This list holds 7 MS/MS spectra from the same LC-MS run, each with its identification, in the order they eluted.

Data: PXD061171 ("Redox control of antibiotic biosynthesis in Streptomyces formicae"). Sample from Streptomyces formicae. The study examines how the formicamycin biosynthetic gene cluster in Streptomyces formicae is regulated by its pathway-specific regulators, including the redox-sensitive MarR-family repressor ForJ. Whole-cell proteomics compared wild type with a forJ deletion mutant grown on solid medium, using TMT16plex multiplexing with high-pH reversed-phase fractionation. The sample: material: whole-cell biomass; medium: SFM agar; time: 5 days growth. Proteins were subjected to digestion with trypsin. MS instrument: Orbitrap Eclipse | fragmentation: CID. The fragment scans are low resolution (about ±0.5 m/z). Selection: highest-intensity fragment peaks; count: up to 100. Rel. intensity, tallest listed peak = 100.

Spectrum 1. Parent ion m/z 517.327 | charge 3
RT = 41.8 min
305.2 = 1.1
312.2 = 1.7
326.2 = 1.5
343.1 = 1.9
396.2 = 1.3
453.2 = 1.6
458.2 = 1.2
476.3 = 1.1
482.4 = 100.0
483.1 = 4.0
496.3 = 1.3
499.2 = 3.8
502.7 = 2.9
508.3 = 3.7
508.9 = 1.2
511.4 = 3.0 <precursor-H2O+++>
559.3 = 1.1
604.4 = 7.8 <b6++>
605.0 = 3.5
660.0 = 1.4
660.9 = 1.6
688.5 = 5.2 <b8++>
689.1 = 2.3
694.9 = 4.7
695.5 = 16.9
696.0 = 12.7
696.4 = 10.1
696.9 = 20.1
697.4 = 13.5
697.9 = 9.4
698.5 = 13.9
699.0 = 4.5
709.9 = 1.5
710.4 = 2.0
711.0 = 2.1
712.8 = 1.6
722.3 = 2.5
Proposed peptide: [+304.2071]-QVTAAK[+304.2071]PAR, high, 90%
Precursor neutral mass: 1548.959 Da

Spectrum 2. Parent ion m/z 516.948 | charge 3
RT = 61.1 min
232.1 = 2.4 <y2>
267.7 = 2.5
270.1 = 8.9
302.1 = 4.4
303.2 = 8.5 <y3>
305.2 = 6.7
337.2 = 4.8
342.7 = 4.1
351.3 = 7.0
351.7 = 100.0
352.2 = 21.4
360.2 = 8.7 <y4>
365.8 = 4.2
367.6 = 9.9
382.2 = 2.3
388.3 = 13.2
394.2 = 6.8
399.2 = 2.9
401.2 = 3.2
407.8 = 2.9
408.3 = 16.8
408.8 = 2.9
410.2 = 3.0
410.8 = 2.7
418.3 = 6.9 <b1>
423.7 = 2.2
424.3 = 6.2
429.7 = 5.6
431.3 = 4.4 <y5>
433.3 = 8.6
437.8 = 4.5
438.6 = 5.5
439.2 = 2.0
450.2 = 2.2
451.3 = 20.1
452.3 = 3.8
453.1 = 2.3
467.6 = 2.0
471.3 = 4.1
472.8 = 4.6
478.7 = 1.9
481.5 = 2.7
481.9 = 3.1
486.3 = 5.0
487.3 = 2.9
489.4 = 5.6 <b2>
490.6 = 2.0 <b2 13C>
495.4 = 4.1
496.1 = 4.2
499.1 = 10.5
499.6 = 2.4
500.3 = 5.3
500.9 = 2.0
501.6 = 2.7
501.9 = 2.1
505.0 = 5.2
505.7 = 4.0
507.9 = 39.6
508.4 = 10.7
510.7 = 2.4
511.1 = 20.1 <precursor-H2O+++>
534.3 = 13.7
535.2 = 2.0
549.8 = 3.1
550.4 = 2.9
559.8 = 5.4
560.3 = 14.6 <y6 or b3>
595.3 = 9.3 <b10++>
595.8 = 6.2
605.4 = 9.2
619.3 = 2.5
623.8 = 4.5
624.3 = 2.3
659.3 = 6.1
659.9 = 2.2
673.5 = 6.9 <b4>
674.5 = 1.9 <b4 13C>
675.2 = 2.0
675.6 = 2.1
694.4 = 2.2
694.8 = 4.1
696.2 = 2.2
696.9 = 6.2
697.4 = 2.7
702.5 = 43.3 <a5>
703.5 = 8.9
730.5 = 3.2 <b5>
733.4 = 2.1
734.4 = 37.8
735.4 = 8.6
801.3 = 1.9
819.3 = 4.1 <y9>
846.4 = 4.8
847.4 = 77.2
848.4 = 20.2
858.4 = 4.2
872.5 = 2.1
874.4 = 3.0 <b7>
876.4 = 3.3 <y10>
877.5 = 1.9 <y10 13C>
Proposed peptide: [+304.2071]-LAALGGSDEAGAGR, high, 90%
Precursor neutral mass: 1547.822 Da

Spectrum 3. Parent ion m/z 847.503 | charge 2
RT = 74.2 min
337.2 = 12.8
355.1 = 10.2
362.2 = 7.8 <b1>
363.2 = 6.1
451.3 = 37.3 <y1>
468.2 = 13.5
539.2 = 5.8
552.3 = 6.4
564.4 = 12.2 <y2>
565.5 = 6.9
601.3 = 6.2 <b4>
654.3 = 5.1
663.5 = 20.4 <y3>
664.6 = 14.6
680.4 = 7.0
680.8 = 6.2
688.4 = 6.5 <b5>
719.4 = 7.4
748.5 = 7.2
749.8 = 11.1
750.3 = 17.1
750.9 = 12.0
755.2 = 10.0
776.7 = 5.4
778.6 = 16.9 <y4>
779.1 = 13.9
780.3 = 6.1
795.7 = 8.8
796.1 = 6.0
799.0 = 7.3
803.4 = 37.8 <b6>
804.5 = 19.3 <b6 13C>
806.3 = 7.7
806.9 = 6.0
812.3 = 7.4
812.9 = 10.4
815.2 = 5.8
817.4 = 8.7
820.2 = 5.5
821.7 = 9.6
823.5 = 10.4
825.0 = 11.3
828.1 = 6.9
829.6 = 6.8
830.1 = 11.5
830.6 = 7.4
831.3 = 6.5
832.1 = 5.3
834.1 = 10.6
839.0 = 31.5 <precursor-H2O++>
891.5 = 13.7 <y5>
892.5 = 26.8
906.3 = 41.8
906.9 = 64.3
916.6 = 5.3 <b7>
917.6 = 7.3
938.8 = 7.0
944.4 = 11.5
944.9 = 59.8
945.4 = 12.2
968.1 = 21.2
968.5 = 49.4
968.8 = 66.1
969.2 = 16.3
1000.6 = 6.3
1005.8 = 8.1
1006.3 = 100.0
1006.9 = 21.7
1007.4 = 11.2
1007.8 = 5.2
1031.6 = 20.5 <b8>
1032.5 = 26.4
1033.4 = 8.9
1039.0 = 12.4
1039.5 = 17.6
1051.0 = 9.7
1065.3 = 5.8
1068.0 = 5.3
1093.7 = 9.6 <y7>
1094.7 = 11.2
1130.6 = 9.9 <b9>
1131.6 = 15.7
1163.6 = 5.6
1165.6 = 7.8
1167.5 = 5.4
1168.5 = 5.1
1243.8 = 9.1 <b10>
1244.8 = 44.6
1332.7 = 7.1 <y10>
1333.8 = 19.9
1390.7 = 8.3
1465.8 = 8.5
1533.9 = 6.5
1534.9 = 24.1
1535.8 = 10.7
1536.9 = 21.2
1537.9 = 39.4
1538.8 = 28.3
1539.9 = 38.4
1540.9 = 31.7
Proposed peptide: [+304.2071]-GPAASDLDVLK[+304.2071], high, 90%
Precursor neutral mass: 1692.991 Da

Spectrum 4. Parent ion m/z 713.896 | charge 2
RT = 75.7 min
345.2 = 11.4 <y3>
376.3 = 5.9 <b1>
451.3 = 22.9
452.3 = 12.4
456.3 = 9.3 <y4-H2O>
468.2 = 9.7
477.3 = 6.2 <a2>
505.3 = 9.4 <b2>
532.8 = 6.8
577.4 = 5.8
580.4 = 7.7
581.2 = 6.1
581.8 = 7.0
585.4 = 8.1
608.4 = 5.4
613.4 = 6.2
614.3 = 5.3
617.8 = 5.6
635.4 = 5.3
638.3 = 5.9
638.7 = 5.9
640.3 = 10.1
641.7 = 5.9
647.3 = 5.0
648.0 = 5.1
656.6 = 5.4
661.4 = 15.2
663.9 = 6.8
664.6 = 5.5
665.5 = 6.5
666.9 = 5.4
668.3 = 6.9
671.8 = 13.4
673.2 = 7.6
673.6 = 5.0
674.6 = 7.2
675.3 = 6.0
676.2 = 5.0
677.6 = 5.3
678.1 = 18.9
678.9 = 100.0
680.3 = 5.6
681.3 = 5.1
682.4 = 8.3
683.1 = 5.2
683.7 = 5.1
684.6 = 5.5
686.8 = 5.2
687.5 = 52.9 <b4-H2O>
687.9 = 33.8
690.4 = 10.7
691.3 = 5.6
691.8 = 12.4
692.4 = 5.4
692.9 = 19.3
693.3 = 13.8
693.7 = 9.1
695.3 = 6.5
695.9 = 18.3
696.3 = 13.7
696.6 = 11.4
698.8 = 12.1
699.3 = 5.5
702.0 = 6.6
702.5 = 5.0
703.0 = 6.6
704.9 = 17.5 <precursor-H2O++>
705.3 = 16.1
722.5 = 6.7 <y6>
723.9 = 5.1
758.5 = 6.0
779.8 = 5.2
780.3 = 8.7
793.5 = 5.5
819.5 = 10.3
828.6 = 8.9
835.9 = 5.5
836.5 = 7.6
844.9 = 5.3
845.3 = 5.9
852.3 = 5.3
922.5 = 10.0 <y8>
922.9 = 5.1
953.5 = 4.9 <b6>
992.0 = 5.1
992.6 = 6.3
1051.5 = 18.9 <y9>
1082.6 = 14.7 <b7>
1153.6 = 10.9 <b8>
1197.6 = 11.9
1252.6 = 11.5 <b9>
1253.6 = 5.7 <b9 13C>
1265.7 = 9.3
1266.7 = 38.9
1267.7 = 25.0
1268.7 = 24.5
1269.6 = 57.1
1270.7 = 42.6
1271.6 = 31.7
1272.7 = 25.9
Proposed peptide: [+304.2071]-AESLFTEAVR, high, 90%
Precursor neutral mass: 1425.777 Da

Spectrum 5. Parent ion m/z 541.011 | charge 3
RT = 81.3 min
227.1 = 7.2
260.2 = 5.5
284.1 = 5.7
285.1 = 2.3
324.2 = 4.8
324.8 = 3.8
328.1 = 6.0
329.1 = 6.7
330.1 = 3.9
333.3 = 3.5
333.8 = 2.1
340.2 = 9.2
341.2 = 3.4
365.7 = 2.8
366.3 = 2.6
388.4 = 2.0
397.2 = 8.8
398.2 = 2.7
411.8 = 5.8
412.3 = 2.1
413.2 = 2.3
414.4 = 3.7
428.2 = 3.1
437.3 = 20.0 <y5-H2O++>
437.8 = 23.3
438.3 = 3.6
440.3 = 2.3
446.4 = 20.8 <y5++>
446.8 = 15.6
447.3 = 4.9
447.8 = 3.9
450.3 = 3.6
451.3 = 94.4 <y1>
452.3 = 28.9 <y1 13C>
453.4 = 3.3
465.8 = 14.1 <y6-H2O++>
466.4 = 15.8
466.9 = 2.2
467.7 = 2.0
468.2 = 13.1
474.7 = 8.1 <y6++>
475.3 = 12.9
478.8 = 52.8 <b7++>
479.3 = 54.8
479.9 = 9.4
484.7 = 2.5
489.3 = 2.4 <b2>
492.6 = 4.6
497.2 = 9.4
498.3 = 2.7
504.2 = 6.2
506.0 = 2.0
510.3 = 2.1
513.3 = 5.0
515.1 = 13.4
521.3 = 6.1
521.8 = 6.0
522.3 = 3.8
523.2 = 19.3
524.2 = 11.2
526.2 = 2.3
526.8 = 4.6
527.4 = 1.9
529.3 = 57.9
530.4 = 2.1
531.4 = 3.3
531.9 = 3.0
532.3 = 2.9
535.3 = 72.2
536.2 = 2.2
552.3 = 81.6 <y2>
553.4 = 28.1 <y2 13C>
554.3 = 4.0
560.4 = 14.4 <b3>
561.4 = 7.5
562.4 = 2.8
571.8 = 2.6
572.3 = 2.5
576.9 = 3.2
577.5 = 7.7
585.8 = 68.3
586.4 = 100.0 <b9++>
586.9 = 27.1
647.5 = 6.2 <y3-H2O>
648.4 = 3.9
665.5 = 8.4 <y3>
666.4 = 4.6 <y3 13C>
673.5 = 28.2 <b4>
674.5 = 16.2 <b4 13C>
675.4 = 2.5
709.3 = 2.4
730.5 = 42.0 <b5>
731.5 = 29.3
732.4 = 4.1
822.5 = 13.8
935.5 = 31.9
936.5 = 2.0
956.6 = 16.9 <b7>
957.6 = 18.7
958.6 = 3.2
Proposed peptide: [+304.2071]-LAALGPELTK[+304.2071], very high, 99%
Precursor neutral mass: 1620.011 Da

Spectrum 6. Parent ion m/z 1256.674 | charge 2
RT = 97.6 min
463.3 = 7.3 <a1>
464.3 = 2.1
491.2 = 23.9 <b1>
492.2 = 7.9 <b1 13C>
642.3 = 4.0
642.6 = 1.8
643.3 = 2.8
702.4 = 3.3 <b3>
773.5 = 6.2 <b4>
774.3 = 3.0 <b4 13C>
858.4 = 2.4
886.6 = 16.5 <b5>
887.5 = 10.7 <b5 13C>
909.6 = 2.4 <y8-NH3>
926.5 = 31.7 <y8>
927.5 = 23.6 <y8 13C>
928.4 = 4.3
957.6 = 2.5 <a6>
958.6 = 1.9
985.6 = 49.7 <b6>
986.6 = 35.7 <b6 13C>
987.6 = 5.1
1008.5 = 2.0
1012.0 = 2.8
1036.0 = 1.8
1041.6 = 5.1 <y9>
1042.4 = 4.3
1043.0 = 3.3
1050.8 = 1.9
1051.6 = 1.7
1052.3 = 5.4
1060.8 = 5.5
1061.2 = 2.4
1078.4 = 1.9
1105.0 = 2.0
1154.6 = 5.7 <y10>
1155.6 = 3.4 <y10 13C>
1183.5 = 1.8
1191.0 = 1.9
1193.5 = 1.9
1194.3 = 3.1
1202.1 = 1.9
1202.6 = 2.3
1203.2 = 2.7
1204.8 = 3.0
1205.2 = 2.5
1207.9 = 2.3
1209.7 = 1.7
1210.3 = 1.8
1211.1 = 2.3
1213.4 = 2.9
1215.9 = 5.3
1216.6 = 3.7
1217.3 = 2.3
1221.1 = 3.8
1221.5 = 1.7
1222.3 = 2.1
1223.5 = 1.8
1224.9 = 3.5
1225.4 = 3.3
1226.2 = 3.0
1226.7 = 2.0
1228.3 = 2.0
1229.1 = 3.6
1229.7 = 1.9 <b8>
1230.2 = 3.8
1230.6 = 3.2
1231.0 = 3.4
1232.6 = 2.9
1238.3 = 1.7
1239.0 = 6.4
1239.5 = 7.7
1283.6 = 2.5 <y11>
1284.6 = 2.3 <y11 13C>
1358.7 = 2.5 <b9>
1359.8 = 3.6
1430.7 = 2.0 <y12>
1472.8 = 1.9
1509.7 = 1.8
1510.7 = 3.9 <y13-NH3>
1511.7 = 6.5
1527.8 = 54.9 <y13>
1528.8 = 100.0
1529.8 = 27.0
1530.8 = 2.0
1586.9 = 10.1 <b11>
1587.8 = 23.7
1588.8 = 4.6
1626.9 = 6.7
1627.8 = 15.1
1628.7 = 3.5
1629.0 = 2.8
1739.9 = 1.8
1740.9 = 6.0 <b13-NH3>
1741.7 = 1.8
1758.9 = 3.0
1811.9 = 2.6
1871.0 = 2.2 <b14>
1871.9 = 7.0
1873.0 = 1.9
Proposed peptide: [+304.2071]-WPNALVPFEIDGNLPNQQR, high, 90%
Precursor neutral mass: 2511.333 Da

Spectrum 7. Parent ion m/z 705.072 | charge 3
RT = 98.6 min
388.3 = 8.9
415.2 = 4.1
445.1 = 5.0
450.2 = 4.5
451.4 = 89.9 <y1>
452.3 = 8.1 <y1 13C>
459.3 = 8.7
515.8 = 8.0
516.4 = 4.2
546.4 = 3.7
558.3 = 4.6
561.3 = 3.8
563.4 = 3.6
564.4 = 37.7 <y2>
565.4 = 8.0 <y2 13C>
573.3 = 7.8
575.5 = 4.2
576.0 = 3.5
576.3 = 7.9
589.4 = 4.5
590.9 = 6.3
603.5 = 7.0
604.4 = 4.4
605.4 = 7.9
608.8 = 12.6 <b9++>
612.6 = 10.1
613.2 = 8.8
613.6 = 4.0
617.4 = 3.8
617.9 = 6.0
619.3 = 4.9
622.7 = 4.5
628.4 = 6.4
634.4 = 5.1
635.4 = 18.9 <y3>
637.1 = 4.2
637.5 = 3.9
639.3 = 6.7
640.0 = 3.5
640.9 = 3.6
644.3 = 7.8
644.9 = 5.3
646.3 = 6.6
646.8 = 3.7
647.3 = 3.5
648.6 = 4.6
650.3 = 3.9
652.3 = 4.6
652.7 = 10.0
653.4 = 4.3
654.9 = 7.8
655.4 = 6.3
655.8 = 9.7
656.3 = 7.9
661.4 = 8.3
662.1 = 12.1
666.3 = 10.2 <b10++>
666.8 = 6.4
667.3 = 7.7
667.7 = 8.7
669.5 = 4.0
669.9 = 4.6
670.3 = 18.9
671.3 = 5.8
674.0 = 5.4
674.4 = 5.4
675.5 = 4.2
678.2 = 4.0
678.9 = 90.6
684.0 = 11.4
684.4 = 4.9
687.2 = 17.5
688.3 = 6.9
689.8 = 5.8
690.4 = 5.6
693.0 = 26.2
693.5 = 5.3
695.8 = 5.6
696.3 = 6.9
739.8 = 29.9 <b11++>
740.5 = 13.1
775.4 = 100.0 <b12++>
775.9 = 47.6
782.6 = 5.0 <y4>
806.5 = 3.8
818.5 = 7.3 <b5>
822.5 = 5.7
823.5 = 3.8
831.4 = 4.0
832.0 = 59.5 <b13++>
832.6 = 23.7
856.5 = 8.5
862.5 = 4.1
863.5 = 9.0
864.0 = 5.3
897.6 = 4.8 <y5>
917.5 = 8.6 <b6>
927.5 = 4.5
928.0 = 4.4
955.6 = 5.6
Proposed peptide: [+304.2071]-DADLVVLDADFALK[+304.2071], high, 90%
Precursor neutral mass: 2112.194 Da